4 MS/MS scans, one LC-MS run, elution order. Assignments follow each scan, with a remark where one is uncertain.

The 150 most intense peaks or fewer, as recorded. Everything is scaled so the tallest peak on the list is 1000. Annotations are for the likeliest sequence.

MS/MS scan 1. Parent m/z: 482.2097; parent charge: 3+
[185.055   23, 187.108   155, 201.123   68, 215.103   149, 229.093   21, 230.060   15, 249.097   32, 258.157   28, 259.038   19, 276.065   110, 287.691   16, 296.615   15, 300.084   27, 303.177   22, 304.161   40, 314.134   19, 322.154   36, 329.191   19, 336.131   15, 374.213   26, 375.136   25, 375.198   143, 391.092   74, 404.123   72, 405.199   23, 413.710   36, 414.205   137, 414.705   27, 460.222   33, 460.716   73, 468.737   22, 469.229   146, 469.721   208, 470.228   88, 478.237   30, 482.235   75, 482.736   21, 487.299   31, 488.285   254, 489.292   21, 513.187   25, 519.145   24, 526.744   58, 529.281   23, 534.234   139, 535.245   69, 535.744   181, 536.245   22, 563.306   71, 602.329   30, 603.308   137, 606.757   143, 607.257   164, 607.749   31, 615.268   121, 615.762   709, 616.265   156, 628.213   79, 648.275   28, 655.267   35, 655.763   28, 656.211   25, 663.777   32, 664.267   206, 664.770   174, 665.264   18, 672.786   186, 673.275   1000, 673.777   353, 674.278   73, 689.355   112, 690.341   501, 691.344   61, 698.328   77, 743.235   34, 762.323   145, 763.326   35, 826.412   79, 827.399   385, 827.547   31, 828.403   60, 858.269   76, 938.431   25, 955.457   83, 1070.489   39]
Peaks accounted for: 304.16 y2+ +Q(deam)R | 375.20 y3+ +A | 488.29 y4+ +I | 603.31 y5+ +D | 690.34 y6+ +S | 827.40 y7+ +H | 414.21 y7++ | 955.46 y8+ +Q | 478.24 y8++ | 1070.49 y9+ +D | 535.74 y9++ | 615.76 y10++ +C(cam) | 673.28 y11++ +D | 215.10 b2+ +VD | 375.14 b3+ +C(cam) | 405.20 y7-H2O++ | 938.43 y8-NH3+ | 469.23 y8-H2O++ | 469.72 y8-NH3++ | 526.74 y9-H2O++ | 606.76 y10-H2O++ | 607.26 y10-NH3++ | 664.27 y11-H2O++ | 187.11 a2+ | 276.07 internal DC(cam) | 391.09 internal DC(cam)D | 404.12 internal C(cam)DQ | 414.71 y7++ iso1 | 489.29 y4+ iso1 | 536.25 y9++ iso1 | 616.27 y10++ iso1 | 664.77 y11-H2O++ iso1 | 673.78 y11++ iso1 | 674.28 y11++ iso2 | 691.34 y6+ iso1 | 828.40 y7+ iso1
Putative peptide: VDC(cam)DQHSDIAQ(deam)R 99%
Elemental formula: C56H89N19O24S
Source protein: Endoplasmic reticulum resident protein 44 (ERP44, Q9BS26)
Stretches of unproven order: Q11-R12

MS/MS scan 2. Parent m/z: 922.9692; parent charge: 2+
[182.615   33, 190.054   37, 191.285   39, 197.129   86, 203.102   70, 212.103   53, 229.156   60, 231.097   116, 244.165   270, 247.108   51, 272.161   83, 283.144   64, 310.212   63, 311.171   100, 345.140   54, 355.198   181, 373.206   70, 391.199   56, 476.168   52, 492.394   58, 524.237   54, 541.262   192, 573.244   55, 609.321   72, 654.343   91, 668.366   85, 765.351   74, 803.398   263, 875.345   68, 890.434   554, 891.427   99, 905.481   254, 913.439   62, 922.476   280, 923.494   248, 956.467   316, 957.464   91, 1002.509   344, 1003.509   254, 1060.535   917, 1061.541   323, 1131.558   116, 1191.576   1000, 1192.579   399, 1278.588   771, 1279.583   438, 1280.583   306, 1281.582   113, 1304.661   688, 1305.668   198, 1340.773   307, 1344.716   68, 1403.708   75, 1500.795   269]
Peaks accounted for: 803.40 y7+ | 890.43 y8+ +S | 1060.54 y10+ +GL | 1191.58 y11+ +M | 1304.66 y12+ +I | 1500.80 y14+ +PV | 231.10 b2+ +TE | 345.14 b3+ +N | 541.26 b5+ +PV | 654.34 b6+ +I | 524.24 b5-NH3+ | 203.10 a2+ | 197.13 internal PV | 212.10 internal NP | 310.21 internal PVI | 311.17 internal NPV | 1061.54 y10+ iso1 | 1192.58 y11+ iso1 | 1305.67 y12+ iso1
Putative peptide: TENPVIMGLSSQN(deam)GQLR 65% / TENPVIMGLSSQ(deam)NGQLR 15% / TENPVIMGLSSQNGQ(deam)LR 15%
Source protein: Probable ATP-dependent RNA helicase DDX6 (DDX6, P26196)

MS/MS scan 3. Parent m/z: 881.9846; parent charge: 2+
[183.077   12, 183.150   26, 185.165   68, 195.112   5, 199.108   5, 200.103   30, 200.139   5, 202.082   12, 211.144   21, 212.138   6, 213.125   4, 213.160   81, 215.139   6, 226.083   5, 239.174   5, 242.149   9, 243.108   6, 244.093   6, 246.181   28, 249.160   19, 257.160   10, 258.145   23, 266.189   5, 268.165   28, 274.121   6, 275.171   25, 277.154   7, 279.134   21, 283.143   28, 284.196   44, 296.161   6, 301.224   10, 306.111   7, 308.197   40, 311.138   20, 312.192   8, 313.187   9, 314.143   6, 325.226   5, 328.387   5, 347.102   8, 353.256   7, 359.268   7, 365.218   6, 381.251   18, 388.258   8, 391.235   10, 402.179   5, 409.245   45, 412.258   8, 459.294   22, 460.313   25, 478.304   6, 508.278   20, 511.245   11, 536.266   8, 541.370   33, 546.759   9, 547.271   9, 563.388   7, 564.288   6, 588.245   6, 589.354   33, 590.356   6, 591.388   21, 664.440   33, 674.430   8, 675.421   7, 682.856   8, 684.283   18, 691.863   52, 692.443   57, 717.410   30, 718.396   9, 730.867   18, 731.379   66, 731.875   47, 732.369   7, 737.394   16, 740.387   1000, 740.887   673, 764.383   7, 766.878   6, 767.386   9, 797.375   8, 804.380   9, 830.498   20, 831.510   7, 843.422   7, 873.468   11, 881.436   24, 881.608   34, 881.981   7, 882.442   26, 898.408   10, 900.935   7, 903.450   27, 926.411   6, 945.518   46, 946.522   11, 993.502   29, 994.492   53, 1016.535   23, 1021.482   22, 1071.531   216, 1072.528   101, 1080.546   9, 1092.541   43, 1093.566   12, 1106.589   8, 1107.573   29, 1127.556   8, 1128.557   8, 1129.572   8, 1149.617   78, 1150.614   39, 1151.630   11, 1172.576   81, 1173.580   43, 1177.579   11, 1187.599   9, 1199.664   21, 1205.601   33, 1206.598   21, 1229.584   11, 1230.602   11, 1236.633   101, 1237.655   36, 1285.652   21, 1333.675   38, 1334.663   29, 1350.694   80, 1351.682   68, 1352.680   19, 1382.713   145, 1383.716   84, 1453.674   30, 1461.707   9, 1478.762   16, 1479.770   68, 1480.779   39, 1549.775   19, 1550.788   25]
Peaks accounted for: 275.17 y2+ +QK | 388.26 y3+ +L | 459.29 y4+ +A | 1071.53 y9+ | 536.27 y9++ | 1172.58 y10+ +T | 1285.65 y11+ +L | 1382.71 y12+ +P | 691.86 y12++ | 1479.77 y13+ +P | 740.39 y13++ | 284.20 b3+ +LGL | 381.25 b4+ +P | 478.30 b5+ +P | 591.39 b6+ +L | 692.44 b7+ +T | 257.16 y2-H2O+ | 258.15 y2-NH3+ | 682.86 y12-H2O++ | 731.38 y13-H2O++ | 266.19 b3-H2O+ | 674.43 b7-H2O+ | 353.26 a4+ | 563.39 a6+ | 664.44 a7+ | 873.47 precursor-NH3++ | 881.98 precursor++ | 183.15 internal LP-CO | 195.11 internal PP | 199.11 internal TP | 211.14 internal LP | 215.14 internal LT | 242.15 internal LQ | 268.17 internal GLP | 308.20 internal LPP | 312.19 internal PLT | 313.19 internal ALQ | 365.22 internal GLPP | 409.25 internal PPLT | 684.28 internal PEQQ(deam)EA | 731.88 y13-H2O++ iso1 | 740.89 y13++ iso1 | 1072.53 y9+ iso1 | 1173.58 y10+ iso1 | 1383.72 y12+ iso1 | 1480.78 y13+ iso1
Putative peptide: LGLPPLTPEQQ(deam)EALQK 45% / LGLPPLTPEQ(deam)QEALQK 45%
Source protein: Poly(U)-binding-splicing factor PUF60 (PUF60, Q9UHX1)

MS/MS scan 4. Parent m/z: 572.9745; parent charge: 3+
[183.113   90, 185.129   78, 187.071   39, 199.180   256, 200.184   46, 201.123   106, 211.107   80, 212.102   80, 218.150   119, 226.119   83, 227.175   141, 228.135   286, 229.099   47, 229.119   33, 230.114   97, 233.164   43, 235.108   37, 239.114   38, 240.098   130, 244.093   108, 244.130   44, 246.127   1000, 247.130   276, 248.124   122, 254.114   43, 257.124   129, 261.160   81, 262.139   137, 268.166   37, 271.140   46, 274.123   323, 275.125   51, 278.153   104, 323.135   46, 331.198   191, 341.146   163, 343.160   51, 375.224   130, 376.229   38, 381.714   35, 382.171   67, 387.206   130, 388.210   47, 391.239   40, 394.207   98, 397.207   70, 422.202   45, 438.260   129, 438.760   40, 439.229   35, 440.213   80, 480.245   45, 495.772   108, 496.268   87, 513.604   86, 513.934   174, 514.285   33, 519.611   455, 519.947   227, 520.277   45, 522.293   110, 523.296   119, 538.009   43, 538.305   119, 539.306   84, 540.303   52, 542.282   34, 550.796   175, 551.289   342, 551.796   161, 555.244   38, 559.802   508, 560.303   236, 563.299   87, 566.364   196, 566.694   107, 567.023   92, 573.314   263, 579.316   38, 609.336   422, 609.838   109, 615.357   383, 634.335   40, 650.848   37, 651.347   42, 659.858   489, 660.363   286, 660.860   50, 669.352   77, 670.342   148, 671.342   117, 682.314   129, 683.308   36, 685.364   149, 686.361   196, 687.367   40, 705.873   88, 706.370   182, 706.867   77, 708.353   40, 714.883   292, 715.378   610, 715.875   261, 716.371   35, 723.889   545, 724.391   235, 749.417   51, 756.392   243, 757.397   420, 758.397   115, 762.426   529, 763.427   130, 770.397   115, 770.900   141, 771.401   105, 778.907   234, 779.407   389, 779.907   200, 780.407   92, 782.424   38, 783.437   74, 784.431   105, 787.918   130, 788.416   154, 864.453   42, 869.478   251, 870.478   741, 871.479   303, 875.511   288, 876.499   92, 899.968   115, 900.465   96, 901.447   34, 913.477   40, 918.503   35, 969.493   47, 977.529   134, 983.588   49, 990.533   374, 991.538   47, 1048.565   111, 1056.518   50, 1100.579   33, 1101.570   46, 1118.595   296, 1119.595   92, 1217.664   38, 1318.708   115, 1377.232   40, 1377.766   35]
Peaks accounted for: 331.20 y3+ +PSK | 615.36 y6+ +GRA | 762.43 y7+ +F | 381.71 y7++ | 875.51 y8+ +L | 438.26 y8++ | 990.53 y9+ +D | 495.77 y9++ | 1118.60 y10+ +Q | 559.80 y10++ | 1217.66 y11+ +V | 609.34 y11++ | 1318.71 y12+ +T | 659.86 y12++ | 723.89 y13++ +Q | 787.92 y14++ +Q | 271.14 b2+ +(carb)-VQ | 1100.58 y10-H2O+ | 1101.57 y10-NH3+ | 550.80 y10-H2O++ | 551.29 y10-NH3++ | 650.85 y12-H2O++ | 651.35 y12-NH3++ | 714.88 y13-H2O++ | 715.38 y13-NH3++ | 778.91 y14-H2O++ | 779.41 y14-NH3++ | 254.11 b2-NH3+ | 382.17 b3-NH3+ | 183.11 internal TV-H2O | 201.12 internal TV | 212.10 internal QT-H2O | 228.14 internal VQ | 229.12 internal DL | 230.11 internal QT | 233.16 internal LF-CO | 244.09 internal QD | 257.12 internal QQ | 261.16 internal LF | 343.16 internal VQD | 438.76 y8++ iso1 | 560.30 y10++ iso1 | 609.84 y11++ iso1 | 660.36 y12++ iso1 | 660.86 y12++ iso2 | 715.88 y13-NH3++ iso1 | 716.37 y13-NH3++ iso2 | 724.39 y13++ iso1 | 763.43 y7+ iso1 | 779.91 y14-NH3++ iso1 | 780.41 y14-NH3++ iso2 | 788.42 y14++ iso1 | 991.54 y9+ iso1 | 1119.60 y10+ iso1
Putative peptide: (carb)-VQQTVQDLFGRAPSK 99%
Elemental formula: C74H121N23O24
Source protein: Stress-70 protein, mitochondrial (HSPA9, P38646)
Stretches of unproven order: G10-A12, P13-K15

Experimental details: organism=Homo sapiens. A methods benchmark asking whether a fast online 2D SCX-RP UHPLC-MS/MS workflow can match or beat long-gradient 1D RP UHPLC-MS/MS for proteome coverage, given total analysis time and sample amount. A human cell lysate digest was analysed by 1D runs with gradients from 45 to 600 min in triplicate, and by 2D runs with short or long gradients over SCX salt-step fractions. Experimental condition: run type: fraction series; material: cell lysate tryptic digest; method: 2D SCX-RP UHPLC-MS/MS, long gradients; fraction: SCX 20 mM salt step. The protein sample was treated with trypsin for digestion. The method of fragmentation was HCD.